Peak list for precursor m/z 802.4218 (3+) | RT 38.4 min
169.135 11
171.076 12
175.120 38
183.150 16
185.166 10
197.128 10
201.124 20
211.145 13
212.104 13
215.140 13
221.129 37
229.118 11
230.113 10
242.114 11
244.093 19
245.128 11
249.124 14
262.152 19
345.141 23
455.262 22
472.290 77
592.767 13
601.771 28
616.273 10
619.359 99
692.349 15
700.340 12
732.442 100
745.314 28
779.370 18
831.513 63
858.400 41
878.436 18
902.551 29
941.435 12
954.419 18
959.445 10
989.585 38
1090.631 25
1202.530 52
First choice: TFTEHEITQDLTSAVLFPLSR (secure, 99%)
PTMs: none
Formula: C108H169N27O35
Calculated mass: 2404.2274 Da
Mass error: +6.7 ppm
From protein: Uncharacterized protein (NITMOv2_1173, A0A0K2G9R6)
Location: 334-354
Neutral mass: 2404.244 Da
Fragment ions: 732.44 is y6+ | 619.36 is y5+ | 472.29 is y4+ | 831.51 is y7+ | 1202.53 is b10+ | 858.40 is b7+ | 989.59 is y9+ | 175.12 is y1+ | 221.13 is a2+ | 902.55 is y8+ | 745.31 is b6+ | 601.77 is b10++ | 1090.63 is y10+ | 345.14 is TQD internal | 455.26 is y4-NH3+ | 201.12 is LS internal | 262.15 is y2+ | 244.09 is QD internal | 183.15 is PL-CO internal | 249.12 is b2+ | 592.77 is b10-H2O++ | 215.14 is IT internal | 212.10 is TQ-H2O internal | 211.15 is PL internal | 941.44 is b8-H2O+ | 229.12 is DL internal | 245.13 is y2-NH3+ | 959.45 is b8+ | 197.13 is IT-H2O internal | 230.11 is TQ internal | 616.27 is b5+

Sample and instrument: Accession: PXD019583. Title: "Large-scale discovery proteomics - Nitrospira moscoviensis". The biological source of the sample is Nitrospira moscoviensis. Enzymatic digestion was performed using trypsin. The mass spectrometer used for acquisition was Q Exactive.